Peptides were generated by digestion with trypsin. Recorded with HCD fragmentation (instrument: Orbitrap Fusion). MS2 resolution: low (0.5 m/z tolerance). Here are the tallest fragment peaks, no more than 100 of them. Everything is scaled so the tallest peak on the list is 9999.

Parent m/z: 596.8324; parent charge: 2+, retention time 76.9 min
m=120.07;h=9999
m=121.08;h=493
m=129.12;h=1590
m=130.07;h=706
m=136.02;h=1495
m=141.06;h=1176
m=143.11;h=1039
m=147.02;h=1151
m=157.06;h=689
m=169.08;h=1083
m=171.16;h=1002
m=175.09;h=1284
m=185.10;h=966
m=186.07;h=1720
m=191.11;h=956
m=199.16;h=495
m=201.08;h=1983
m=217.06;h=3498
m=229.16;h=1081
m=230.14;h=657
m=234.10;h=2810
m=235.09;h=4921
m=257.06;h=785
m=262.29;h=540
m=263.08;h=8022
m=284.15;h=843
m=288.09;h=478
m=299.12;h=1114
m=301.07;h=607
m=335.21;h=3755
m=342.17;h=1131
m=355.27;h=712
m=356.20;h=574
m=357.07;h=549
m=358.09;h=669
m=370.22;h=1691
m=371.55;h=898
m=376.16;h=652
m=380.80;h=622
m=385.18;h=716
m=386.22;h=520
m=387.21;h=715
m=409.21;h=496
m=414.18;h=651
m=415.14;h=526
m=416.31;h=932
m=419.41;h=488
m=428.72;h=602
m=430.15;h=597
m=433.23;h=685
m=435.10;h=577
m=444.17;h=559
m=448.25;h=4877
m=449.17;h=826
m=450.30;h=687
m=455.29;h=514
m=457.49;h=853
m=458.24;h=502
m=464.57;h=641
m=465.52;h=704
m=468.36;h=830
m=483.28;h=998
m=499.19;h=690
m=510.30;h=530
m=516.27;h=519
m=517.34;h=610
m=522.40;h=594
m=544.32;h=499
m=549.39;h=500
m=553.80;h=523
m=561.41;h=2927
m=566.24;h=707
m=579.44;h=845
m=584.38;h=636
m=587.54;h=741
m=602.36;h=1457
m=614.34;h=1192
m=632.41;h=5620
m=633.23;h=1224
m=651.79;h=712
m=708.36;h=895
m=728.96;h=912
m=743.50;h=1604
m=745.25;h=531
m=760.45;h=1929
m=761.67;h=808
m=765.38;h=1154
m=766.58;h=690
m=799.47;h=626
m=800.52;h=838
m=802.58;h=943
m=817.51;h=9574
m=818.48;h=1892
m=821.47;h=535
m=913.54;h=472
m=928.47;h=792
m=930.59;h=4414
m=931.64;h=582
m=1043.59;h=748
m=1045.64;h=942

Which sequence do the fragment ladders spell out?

The 2+ precursor at m/z 596.8324 corresponds to a neutral mass of 1191.650 Da.

Start at 19.018 (water plus a proton) and follow the y series from the C-terminus:
y1 147.02: +128.00 = K/Q
y2 234.10: +87.08 = S
y3 335.21: +101.11 = T
y4 448.25: +113.04 = L/I
y5 561.41: +113.16 = L/I
y6 632.41: +71.00 = A
y7 760.45: +128.04 = K/Q
y8 817.51: +57.06 = G
y9 930.59: +113.08 = L/I
y10 1045.64: +115.05 = D
Whole peptide (MH+) minus the last y ion: 147.02 = F

Start at 1.007 (a proton) and follow the b series from the N-terminus:
b2 263.08: +262.07 = a gap (could be D + F, or D + M(+15.99), or M + M, or V + Y, in either order)
b3 376.16: +113.08 = L/I
b4 433.23: +57.07 = G

It matches FDLGQAILTSK, which is 1191.650 Da by calculation. Telling L from I or K from Q takes more than these masses.

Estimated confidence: 0.99
Annotated peaks:
129.12,y1-H2O
147.02,y1
234.10,y2
235.09,a2
263.08,b2
335.21,y3
376.16,b3
409.21,y8 2+
433.23,b4
448.25,y4
449.17,y4 M+1
561.41,y5
614.34,b6-H2O
632.41,y6
633.23,y6 M+1
760.45,y7
799.47,y8-H2O
817.51,y8
818.48,y8 M+1
913.54,y9-NH3
930.59,y9
1045.64,y10